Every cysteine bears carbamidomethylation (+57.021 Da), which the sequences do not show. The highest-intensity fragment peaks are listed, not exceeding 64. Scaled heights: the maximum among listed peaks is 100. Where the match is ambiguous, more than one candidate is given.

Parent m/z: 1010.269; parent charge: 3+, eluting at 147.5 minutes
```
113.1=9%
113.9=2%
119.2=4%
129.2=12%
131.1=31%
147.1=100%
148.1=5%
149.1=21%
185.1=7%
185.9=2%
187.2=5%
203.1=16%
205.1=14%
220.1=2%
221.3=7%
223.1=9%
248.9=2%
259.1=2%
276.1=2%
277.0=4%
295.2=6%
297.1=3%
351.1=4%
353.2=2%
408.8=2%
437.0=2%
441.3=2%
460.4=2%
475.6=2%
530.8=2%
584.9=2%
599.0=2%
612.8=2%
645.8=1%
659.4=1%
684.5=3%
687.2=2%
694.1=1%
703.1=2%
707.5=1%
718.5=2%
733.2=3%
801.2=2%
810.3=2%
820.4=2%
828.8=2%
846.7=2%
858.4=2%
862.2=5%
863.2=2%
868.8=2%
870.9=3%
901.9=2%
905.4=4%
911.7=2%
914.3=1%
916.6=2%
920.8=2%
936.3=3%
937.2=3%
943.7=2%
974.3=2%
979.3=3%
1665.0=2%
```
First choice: not identified
Neutral mass: 3027.785 Da

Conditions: Material from Mus musculus was analysed. Digestion: trypsin. The spectra come from Orbitrap Fusion Lumos, and fragmentation was by HCD. MS2 resolution: low (0.5 m/z tolerance).